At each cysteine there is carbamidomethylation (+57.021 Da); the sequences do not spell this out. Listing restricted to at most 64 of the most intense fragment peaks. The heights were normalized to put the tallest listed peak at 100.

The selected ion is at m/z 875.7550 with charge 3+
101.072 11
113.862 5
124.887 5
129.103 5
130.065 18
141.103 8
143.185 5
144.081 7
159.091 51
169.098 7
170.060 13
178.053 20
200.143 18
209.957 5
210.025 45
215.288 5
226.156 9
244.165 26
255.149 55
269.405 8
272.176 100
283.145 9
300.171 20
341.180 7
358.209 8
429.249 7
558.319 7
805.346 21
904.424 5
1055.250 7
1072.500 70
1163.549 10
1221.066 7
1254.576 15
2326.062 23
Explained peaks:
244.165 y2 +PK
358.209 y3 +N
429.249 y4 +A
805.346 y7 +SCE
904.424 y8 +V
1072.500 y10 +PA
2326.062 y22
1163.549 y22++
300.171 b2 +WL
129.103 y1-H2O
226.156 y2-H2O
341.180 y3-NH3
272.176 a2
141.103 internal-PA-CO
169.098 internal-PA
101.072 Q immonium
159.091 W immonium
Peptide: WLGPTATYHGNLNQPAVSCEANPK (90%)
Theoretical neutral mass: 2624.2442 Da
Precursor error: -0.4 ppm
Explained intensity: 61%
Backbone bonds with an ion: 7 of 23
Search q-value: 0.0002
Neutral mass: 2624.243 Da

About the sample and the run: The digestion used trypsin. Data were collected on Orbitrap Fusion. Where isotope peaks gave a fragment's charge, it was converted to its singly charged m/z.